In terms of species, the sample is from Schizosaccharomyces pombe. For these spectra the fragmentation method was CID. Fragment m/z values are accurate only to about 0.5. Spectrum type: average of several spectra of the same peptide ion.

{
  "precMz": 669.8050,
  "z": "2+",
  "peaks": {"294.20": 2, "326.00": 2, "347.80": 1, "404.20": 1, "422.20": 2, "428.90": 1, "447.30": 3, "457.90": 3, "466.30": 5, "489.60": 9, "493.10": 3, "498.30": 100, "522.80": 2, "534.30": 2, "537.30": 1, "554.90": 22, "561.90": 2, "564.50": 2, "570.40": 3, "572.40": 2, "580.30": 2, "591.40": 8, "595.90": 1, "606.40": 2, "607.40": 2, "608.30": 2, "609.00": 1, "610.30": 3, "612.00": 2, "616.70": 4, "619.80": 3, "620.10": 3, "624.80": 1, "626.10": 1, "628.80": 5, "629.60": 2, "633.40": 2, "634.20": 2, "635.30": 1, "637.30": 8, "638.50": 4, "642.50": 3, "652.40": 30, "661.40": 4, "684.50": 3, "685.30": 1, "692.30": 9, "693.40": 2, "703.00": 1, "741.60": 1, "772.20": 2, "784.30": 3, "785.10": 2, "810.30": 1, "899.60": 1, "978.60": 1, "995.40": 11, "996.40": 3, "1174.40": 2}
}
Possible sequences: {"ETLPNM(ox)GSAQM(ox)K": "near certain"}
Mods: oxidation on M6 and oxidation on M11; Intensity explained: 53%; Backbone bonds with an ion: 7 of 11
Explained peaks: 498.30 = y9 2+; 554.90 = y10 2+; 995.40 = y9; 489.60 = y9-H2O 2+ or y9-NH3 2+; 637.30 = y6; 493.10 = y4; 996.40 = y9 iso1; 784.30 = y7; 580.30 = y5; 422.20 = y3; 1174.40 = b11-H2O